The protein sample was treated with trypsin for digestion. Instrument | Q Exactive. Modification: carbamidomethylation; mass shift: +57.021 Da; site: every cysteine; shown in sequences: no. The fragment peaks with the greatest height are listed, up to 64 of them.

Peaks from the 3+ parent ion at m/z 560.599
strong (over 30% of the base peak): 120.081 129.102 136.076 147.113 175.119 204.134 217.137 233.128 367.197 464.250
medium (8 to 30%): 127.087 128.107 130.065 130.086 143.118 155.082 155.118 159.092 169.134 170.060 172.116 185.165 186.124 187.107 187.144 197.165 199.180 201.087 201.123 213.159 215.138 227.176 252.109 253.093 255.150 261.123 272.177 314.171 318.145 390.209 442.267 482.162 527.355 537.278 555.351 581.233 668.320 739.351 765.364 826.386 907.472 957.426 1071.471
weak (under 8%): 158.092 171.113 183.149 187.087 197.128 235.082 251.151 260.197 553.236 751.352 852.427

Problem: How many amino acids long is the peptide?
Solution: The peptide has 14 residues.

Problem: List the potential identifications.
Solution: MIINHNMSAMFSQR (high, 99%)

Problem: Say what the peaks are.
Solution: {"175.119": "y1 +R", "390.209": "y3 +SQ", "537.278": "y4 +F", "668.320": "y5 +M", "739.351": "y6 +A", "826.386": "y7 +S", "957.426": "y8 +M", "1071.471": "y9 +N", "158.092": "y1-NH3", "217.137": "a2", "120.081": "F immonium"}
Further peaks fit a co-eluting peptide: KIAEIADGLGIHDDNVIPYGK (4+), giving y1 147.113, y2 204.134, y3 367.197, b4 442.267, y4 464.250, b5 555.351